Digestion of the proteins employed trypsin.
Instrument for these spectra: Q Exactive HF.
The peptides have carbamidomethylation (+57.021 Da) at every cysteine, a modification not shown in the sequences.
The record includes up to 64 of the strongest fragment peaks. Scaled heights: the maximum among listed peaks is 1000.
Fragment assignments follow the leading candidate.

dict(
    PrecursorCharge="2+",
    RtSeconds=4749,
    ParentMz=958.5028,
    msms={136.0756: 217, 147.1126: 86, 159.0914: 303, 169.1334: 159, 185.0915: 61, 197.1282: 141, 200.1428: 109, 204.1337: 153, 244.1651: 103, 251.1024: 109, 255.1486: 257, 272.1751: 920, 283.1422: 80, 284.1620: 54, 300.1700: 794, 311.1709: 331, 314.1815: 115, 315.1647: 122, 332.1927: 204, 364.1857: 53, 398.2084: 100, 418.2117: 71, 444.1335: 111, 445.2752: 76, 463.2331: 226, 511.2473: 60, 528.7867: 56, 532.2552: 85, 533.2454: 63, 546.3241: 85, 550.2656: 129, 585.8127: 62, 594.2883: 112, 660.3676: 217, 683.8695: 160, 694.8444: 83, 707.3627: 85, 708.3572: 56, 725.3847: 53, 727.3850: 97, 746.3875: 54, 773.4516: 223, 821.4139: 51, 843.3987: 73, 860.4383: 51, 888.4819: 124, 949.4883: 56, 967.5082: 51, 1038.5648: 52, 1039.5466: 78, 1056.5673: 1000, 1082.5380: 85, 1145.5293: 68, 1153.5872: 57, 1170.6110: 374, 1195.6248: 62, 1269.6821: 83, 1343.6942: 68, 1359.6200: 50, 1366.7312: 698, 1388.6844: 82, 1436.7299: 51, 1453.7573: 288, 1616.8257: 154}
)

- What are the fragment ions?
  1056.57 = y(10), 272.18 = a(2), 300.17 = b(2), 1366.73 = y(13), 1170.61 = y(11), 311.17 = int PVN, 159.09 = immonium W, 1453.76 = y(14), 463.23 = b(3), 773.45 = y(7), 660.37 = y(6), 136.08 = immonium Y, 332.19 = y(3), 683.87 = y(13)^2, 169.13 = int PV-CO, 1616.83 = y(15), 204.13 = y(2), 197.13 = int PV, 550.27 = b(4), 888.48 = y(8), 315.16 = y(3)-NH3, 314.18 = y(3)-H2O, 594.29 = int PVNPAD, 251.10 = int YS, 727.39 = y(14)^2, 147.11 = y(1), 546.32 = y(5), 532.26 = b(4)-H2O, 1269.68 = y(12), 283.14 = int NPA, 1039.55 = y(10)-NH3, 445.28 = y(4), 843.40 = b(7)-NH3, 585.81 = y(11)^2, 185.09 = int SP, 511.25 = int PADIN, 1153.59 = y(11)-NH3, 528.79 = y(10)^2, 949.49 = precursor-H2O^2, 284.16 = int SPV, 746.39 = b(6), 364.19 = int LYS, 1038.56 = y(10)-H2O, 1436.73 = y(14)-NH3

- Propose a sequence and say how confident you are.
  * WLYSPVNPADINTIQGK (very strong)

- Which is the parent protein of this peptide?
  Enoyl-[acyl-carrier-protein] reductase, mitochondrial (100119843, A0A7M7LLY5), residues 66 to 82.